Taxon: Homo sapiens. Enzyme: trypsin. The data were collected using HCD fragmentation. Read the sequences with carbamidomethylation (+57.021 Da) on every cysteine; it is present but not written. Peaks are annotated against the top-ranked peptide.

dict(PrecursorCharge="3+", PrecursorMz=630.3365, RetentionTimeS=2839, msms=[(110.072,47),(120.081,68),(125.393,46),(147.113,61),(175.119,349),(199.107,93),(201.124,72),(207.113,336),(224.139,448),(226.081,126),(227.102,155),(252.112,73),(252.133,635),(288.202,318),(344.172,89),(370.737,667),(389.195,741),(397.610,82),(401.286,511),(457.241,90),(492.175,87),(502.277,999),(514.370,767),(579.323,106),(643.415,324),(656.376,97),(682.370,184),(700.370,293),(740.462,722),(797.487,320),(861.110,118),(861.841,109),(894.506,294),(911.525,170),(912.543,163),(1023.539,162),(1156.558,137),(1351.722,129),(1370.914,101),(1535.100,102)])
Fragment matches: 175.12 (y1) | 288.20 (y2) | 401.29 (y3) | 514.37 (y4) | 643.42 (y5) | 740.46 (y6) | 370.74 (y6++) | 797.49 (y7) | 911.53 (y8) | 894.51 (y8-NH3) | 1023.54 (y9-NH3) | 252.13 (b2-H2O) | 389.20 (b3-H2O) | 502.28 (b4-H2O) | 700.37 (b6-H2O) | 199.11 (int. PT) | 227.10 (int. PE) | 110.07 (Imm-H)
Peptide candidates:
* [Acetyl]-NLHIPTMENGPELILR 99%
Backbone bonds with an ion: 8 of 15
Organism: Homo sapiens
Measured neutral mass: 1887.988 Da